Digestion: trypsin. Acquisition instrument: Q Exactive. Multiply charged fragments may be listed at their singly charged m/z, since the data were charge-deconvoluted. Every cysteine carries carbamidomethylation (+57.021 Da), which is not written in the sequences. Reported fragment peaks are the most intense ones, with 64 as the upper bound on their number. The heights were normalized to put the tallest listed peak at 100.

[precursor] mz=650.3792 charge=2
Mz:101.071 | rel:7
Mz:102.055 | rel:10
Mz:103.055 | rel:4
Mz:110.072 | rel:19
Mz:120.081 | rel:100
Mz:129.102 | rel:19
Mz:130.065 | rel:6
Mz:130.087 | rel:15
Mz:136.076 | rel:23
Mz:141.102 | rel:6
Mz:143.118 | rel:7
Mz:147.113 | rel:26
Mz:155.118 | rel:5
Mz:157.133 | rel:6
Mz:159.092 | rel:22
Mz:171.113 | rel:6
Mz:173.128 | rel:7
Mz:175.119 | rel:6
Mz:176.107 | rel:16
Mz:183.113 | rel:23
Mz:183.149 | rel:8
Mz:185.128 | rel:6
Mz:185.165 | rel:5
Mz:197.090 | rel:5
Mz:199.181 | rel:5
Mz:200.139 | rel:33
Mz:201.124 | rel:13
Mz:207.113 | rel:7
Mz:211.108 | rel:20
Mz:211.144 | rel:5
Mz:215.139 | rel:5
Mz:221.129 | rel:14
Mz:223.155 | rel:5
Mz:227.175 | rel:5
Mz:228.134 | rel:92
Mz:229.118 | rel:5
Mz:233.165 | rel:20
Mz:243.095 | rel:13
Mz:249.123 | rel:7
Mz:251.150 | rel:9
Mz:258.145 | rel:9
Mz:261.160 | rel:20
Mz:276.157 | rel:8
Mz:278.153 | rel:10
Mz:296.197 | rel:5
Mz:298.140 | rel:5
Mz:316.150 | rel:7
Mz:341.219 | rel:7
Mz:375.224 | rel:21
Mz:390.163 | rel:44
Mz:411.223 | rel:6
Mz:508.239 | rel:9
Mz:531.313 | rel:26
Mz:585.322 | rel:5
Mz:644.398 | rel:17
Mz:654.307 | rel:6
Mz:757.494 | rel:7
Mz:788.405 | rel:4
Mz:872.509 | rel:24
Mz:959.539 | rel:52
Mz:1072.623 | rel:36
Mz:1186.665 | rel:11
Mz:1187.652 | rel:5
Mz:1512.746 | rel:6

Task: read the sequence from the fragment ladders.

The precursor m/z of 650.3792 at charge 2+ translates to a neutral mass of 1298.744 Da.

The y ladder begins at 19.018 (water plus a proton) and is read from the C-terminus:
y1 147.113: +128.095 = K
y2 276.157: +129.044 = E
y3 375.224: +99.067 = V
y? 531.313: +156.089 = tentatively R, or G + V, order unknown
y? 644.398: +113.085 = L/I
y? 872.509: +228.111 = tentatively D + L/I, or E + V, or M + P, order unknown
y? 959.539: +87.030 = S
y? 1072.623: +113.084 = L/I
y? 1186.665: +114.042 = N
Beyond the last y ion, up to the whole peptide (MH+): 113.09 = L/I

b-ion series, N-terminus onward, starting at 1.007 (a proton):
b2 228.134: +227.127 = tentatively A + R, or L/I + N, or Q + V, order unknown
b3 341.219: +113.085 = L/I

Combined: LNLS[228.111 Da]L[156.089 Da]VEK. These steps give only the mass of each gap. I and L are not distinguished.

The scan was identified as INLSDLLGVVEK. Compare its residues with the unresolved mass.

Gap 228.111 -> DL (228.111)
Gap 156.089 -> GV (156.090)
The whole peptide comes to 1298.745 Da, against 1298.744 measured.

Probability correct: 0.99
Assignments: 102.055 (imm(E)), 129.102 (y1-H2O), 130.087 (y1-NH3), 143.118 (internal-LG-CO), 147.113 (y1), 171.113 (internal-LG), 173.128 (internal-LS-CO), 183.113 (internal-LS-H2O), 199.181 (internal-LL-CO), 200.139 (a2), 201.124 (internal-LS), 211.108 (b2-NH3), 227.175 (internal-LL), 228.134 (b2), 229.118 (internal-DL), 258.145 (y2-H2O), 276.157 (y2), 298.140 (internal-LSD-H2O), 316.150 (internal-LSD), 341.219 (b3), 375.224 (y3), 411.223 (b4-NH3), 531.313 (y5), 585.322 (y11-NH3 2+), 644.398 (y6), 872.509 (y8), 959.539 (y9), 1072.623 (y10), 1186.665 (y11)